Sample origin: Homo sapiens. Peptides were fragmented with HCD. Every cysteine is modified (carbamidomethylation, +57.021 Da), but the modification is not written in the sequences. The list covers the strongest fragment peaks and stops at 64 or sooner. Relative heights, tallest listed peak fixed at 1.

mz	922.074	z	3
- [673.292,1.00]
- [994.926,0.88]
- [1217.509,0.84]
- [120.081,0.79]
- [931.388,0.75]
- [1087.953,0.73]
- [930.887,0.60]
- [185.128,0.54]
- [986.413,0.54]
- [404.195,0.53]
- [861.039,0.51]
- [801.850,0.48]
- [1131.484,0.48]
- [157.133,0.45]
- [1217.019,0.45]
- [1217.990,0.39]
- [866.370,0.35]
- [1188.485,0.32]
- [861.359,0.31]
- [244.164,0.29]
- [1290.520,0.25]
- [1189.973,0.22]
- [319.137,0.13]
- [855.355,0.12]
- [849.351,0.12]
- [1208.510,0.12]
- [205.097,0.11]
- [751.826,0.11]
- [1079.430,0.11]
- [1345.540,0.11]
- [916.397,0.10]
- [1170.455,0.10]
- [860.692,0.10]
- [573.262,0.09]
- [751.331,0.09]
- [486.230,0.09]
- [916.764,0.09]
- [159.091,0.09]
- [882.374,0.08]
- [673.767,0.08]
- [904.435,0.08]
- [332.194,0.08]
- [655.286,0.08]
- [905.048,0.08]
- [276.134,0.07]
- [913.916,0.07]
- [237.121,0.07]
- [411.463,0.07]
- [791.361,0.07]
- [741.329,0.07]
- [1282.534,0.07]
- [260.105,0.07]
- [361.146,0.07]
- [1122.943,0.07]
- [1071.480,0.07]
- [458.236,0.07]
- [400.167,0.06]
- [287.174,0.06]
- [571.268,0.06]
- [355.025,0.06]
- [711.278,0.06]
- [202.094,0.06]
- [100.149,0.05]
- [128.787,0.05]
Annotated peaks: 244.164 y2 | 404.195 y3 | 673.292 y6 | 1345.540 y13 | 751.331 y14^2+ | 801.850 y15^2+ | 866.370 y16^2+ | 930.887 y17^2+ | 994.926 y18^2+ | 1087.953 y19^2+ | 1131.484 y20^2+ | 1188.485 y21^2+ | 1217.019 y22^2+ | 1290.520 y23^2+ | 860.692 y23^3+ | 185.128 b2 | 332.194 b3 | 904.435 b8 | 655.286 y6-H2O | 986.413 y18-NH3^2+ | 1079.430 y19-NH3^2+ | 1122.943 y20-NH3^2+ | 1208.510 y22-NH3^2+ | 486.230 b5-NH3 | 573.262 b6-NH3 | 157.133 a2 | 916.397 prec-NH3^3+ | 205.097 int. FG | 276.134 int. AFG | 319.137 int. FGN | 120.081 imm(F) | 159.091 imm(W) | 931.388 y17^2+ isotope
Best hit: LAFGNSWQEETRPGCGATEPGDCPK (very strong, 99%)
Modifications: only the fixed ones
Elemental formula: C116H174N34O41S2
Share of listed intensity explained: 72%
Cleavages seen: 14 of 24
Species: Homo sapiens
Precursor neutral mass: 2763.200 Da